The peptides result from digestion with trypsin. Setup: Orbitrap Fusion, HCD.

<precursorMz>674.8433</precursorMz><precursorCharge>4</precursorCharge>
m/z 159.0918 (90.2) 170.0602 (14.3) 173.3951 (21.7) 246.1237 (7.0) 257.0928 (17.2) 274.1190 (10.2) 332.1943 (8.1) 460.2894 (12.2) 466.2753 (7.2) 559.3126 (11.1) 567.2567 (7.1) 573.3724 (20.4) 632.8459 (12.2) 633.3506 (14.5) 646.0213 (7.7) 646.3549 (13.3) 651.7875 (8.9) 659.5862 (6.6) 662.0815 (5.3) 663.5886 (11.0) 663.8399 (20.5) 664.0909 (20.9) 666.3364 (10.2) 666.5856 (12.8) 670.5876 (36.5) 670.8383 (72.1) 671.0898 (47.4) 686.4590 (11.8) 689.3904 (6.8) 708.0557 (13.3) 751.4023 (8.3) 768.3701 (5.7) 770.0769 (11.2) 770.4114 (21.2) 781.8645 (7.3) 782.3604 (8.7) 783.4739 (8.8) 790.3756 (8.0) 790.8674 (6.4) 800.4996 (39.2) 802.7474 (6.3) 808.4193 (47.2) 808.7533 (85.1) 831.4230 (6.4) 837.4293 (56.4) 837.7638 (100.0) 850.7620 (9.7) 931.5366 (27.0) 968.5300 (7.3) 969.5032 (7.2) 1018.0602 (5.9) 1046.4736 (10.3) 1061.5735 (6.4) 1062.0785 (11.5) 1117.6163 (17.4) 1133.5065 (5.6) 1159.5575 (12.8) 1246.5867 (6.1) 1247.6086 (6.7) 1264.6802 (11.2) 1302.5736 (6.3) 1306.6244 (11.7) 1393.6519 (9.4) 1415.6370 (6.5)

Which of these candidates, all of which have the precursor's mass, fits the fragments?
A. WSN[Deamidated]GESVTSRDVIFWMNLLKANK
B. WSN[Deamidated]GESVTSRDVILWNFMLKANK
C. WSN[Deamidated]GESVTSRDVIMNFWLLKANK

Choose A, WSN[Deamidated]GESVTSRDVIFWMNLLKANK. The counts of b and y ions that match are 23 for A, 16 for B and 18 for C.

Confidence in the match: fairly high
Fragment ions:
159.0918: imm(W)
246.1237: a2
274.1190: b2
332.1943: y3
460.2894: y4
466.2753: y8^2
559.3126: y9^2
573.3724: y5
632.8459: y10^2
633.3506: y10^2 M+1
646.0213: y16^3
646.3549: y16^3 M+1
651.7875: b12-NH3^2
670.5876: precursor-NH3^4
670.8383: precursor-NH3^4 M+1
671.0898: precursor-NH3^4 M+2
686.4590: y6
689.3904: y11^2
708.0557: y18^3
770.0769: y20^3
770.4114: y20^3 M+1
781.8645: b14-NH3^2
782.3604: b14-NH3^2 M+1
783.4739: y7-NH3
790.3756: b14^2
800.4996: y7
808.4193: y21^3
808.7533: y21^3 M+1
837.4293: y22^3
837.7638: y22^3 M+1
850.7620: b22^3
931.5366: y8
968.5300: y16^2
1018.0602: y17^2
1061.5735: y18^2
1062.0785: y18^2 M+1
1117.6163: y9
1264.6802: y10
1302.5736: b12-NH3
1415.6370: b13-NH3